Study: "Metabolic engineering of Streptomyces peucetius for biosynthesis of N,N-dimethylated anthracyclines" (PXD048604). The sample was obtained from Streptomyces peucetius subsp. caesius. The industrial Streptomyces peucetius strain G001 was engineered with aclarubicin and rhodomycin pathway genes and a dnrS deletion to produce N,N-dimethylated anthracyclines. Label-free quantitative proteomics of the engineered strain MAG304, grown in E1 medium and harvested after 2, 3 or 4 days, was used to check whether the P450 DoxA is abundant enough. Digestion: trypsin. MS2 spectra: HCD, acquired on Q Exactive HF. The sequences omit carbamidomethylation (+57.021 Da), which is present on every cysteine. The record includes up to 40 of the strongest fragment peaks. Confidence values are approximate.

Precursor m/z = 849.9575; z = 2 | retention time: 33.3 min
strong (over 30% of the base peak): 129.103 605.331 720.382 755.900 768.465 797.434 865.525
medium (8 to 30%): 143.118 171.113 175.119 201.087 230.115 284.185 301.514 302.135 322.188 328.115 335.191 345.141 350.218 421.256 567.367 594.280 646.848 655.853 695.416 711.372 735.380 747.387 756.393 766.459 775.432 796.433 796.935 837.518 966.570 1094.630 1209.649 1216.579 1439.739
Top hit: RKPIAEAVTQDTEAVA
Match probability: 0.99
Mods: none; Elemental formula: C72H123N21O26; Backbone bonds with an ion: 9 of 15; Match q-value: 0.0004; Residues the ladder does not order: R1-E6, V15-A16
Ion assignments: 171.113 y2-H2O+, 201.087 AE internal, 230.115 TQ internal, 302.135 TEA internal, 345.141 TQD internal, 605.331 b11++, 646.848 b12-H2O++, 655.853 b12++, 695.416 b6+, 711.372 b13-H2O++, 720.382 b13++, 747.387 b14-NH3++, 755.900 b14++, 766.459 b7+, 796.433 b15-H2O++, 796.935 b15-H2O++ 13C, 797.434 b15-H2O++ 13C2, 865.525 b8+, 966.570 b9+, 1094.630 b10+, 1209.649 b11+, 1439.739 b13+